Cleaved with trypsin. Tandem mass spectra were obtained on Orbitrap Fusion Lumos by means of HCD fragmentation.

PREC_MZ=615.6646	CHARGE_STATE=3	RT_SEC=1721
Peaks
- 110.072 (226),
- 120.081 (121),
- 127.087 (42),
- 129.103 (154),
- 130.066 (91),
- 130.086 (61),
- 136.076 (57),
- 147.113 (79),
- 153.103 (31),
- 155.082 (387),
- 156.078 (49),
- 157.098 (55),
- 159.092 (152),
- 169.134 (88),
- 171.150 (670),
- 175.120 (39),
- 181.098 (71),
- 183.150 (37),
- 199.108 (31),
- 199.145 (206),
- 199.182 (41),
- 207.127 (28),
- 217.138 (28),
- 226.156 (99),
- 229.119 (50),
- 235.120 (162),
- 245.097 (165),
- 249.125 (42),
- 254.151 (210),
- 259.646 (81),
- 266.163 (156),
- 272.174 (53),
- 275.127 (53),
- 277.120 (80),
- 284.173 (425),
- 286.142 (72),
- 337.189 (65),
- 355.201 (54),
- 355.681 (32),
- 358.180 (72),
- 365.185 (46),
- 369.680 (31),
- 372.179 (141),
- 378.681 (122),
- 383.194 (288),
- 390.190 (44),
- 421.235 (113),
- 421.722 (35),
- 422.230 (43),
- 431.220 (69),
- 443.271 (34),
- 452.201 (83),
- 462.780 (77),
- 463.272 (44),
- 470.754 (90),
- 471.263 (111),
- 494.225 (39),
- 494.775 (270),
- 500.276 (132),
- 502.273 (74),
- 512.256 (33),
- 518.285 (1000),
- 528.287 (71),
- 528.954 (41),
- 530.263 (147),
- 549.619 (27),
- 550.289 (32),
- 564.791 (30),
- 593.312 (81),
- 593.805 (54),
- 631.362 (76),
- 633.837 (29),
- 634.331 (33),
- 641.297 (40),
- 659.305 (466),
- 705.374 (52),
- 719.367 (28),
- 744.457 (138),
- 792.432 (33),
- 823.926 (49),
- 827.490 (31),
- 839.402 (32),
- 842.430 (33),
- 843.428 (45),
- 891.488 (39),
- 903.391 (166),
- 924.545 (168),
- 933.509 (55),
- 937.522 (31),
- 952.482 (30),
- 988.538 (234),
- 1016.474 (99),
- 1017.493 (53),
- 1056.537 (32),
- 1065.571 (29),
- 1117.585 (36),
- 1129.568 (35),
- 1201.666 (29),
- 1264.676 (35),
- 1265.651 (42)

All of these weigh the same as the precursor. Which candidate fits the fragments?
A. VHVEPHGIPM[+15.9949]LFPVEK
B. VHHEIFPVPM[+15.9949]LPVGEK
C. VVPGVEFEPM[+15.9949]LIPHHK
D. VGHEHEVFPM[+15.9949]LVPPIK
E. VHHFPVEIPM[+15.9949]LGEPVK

Option C: VVPGVEFEPM[+15.9949]LIPHHK.

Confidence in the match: confident
What each peak is: imm H at 110.072, imm F at 120.081, y1-H2O at 129.103, y1-NH3 at 130.086, y1 at 147.113, a2 at 171.150, b2 at 199.145, internal VPG at 254.151, y4++ at 259.646, y2-H2O at 266.163, y2 at 284.173, internal GVE at 286.142, internal PM[+15.9949]L at 358.180, internal PHH at 372.179, internal PGVE at 383.194, y3 at 421.235, internal PM[+15.9949]LI at 471.263, y8++ at 494.775, y4-H2O at 500.276, y4 at 518.285, internal PGVEF at 530.263, y14+++ at 549.619, y9-H2O++ at 550.289, y5 at 631.362, internal PGVEFE at 659.305, internal PM[+15.9949]LIPH at 705.374, y6 at 744.457, y14++ at 823.926, y7-CH4SO at 827.490, y7 at 891.488, y8-CH4SO at 924.545, y8 at 988.538, y9 at 1117.585